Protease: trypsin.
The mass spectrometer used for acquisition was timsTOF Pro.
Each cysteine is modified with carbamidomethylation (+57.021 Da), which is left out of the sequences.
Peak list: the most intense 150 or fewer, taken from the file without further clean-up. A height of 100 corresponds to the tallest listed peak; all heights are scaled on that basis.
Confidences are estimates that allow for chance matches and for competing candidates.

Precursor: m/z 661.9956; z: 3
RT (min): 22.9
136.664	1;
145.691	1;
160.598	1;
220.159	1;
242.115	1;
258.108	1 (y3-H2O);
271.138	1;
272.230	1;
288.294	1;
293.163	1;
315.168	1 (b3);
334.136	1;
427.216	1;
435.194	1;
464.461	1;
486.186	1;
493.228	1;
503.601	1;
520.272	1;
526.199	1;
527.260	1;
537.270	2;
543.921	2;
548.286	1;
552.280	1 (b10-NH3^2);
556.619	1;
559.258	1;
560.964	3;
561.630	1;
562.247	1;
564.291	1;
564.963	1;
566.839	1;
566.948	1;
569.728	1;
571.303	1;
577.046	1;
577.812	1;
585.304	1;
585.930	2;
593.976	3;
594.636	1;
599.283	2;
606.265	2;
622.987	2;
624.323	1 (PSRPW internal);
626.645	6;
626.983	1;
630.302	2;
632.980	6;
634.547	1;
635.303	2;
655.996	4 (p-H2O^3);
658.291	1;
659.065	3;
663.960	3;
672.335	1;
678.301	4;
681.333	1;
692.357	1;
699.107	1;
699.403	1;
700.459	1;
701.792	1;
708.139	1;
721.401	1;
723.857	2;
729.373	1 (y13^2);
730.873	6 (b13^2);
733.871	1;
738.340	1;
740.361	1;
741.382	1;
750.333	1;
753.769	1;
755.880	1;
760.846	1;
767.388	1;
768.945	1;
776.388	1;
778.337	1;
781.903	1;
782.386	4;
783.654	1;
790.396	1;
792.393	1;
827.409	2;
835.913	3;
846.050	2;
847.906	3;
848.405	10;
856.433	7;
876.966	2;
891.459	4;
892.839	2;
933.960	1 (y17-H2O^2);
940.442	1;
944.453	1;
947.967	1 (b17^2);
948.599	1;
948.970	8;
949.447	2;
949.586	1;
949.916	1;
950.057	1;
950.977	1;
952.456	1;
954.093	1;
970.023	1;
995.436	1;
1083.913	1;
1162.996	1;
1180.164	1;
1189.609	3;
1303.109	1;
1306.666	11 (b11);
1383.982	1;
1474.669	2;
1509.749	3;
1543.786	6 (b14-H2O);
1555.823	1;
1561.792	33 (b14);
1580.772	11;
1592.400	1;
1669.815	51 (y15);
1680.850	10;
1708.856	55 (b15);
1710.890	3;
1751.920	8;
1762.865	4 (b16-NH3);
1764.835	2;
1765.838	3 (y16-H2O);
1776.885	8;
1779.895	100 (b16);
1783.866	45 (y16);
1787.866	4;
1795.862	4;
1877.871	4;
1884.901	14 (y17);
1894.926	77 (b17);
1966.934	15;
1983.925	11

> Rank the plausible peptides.
VTNPDRPSRPWPGTFADA
Confidence: 99%

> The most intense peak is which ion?
m/z 1779.895 corresponds to b16, i.e. the first 16 residues (VTNPDRPSRPWPGTFA), charge 1+.